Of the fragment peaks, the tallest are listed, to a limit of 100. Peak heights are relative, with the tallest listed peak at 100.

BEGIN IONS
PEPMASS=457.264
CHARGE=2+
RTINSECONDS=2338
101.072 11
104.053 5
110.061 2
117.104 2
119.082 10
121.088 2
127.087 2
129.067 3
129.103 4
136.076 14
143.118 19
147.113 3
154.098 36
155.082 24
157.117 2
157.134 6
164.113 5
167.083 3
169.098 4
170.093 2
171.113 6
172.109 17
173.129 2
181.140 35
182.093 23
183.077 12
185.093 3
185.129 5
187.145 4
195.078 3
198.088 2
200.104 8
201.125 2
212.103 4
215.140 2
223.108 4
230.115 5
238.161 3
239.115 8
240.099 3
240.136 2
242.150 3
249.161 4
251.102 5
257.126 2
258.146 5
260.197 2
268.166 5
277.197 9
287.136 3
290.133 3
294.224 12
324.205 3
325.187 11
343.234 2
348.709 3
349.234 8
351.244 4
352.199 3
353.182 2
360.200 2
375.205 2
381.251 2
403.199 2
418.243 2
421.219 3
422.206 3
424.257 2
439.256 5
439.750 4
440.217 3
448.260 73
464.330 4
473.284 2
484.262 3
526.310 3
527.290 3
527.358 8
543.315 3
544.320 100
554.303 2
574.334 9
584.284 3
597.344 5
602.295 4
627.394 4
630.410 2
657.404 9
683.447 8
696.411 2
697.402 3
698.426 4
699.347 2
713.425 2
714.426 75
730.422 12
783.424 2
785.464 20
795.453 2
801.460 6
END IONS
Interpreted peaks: 181.140 is y1, 294.224 is y2, 544.320 is y4, 657.404 is y5, 714.426 is y6, 785.464 is y7, 200.104 is b2, 257.126 is b3, 164.113 is y1-NH3, 277.197 is y2-NH3, 526.310 is y4-H2O, 527.290 is y4-NH3, 696.411 is y6-H2O, 697.402 is y6-NH3, 348.709 is y6-H2O 2+, 182.093 is b2-H2O, 183.077 is b2-NH3, 239.115 is b3-H2O, 240.099 is b3-NH3, 352.199 is b4-H2O, 353.182 is b4-NH3, 440.217 is b5-NH3, 602.295 is b6-H2O, 101.072 is a1, 172.109 is a2, 448.260 is p-H2O 2+, 129.067 is internal AG, 143.118 is internal GL-CO, 171.113 is internal GL, 173.129 is internal LS-CO, 201.125 is internal LS, 223.108 is internal SY-CO, 240.136 is internal GLS-H2O, 242.150 is internal AGL, 251.102 is internal SY, 258.146 is internal GLS, 136.076 is imm Y
Interpretation: QAGLSYIR[+6.0201]
Confidence: near certain, 99%
Lower-ranked matches: none in contention
Monoisotopic mass: 912.5124 Da | Intensity explained: 64% | Backbone bonds with an ion: 6 of 7 | Observed mass: 912.513 Da | Stretches of unproven order: S5-Y6

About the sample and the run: Organism: Homo sapiens. Sample conditions: strain: MKN-74; material: cells; health: stomach cancer; fraction: fraction 7. The proteins underwent trypsin digestion. The instrument in this experiment was Q Exactive; ions were fragmented by HCD.